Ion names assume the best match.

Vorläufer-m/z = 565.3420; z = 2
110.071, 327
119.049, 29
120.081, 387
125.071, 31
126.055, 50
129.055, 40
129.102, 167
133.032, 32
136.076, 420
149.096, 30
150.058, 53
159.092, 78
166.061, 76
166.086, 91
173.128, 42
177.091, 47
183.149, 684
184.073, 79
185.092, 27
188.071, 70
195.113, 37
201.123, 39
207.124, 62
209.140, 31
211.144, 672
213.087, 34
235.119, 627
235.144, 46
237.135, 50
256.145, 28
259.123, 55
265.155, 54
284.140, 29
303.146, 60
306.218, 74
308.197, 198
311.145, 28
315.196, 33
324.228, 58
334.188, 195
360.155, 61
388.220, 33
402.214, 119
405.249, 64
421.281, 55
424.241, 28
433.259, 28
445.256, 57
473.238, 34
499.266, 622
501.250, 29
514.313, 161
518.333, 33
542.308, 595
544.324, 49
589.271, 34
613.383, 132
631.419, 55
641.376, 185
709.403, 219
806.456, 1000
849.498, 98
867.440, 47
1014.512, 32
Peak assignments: 806.456: y7; 183.149: a2; 211.144: b2; 235.119: int(PH); 499.266: y4; 542.308: int(PPIPH); 120.081: Imm-F; 110.071: Imm-H; 709.403: y6; 308.197: int(PLP); 334.188: int(PHV); 641.376: int(PPIPHV); 402.214: y3; 166.086: y1; 306.218: b3-H2O; 405.249: int(PLPP); 207.124: int(PH-CO); 324.228: b3; 445.256: int(PIPH); 631.419: b6; 421.281: b4; 265.155: y2; 237.135: int(HV); 544.324: int(PIPHV); 195.113: int(PP); 518.333: b5; 209.140: int(HV-CO)
Peptide matches:
1. LPLPPIPHVF, 99%
Molecular formula: C58H88N12O11 | Theoretical neutral mass: 1128.6696 Da | Precursor error: -0.1 ppm | Bond coverage: 8 of 9 | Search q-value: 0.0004 | Measured neutral mass: 1128.669 Da | Order not fixed by the main ion series: L1-P2

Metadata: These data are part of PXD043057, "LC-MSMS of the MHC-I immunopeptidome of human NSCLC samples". Biological source: Homo sapiens. Which protease was used? None; the peptides were measured undigested. Acquired on orbitrap.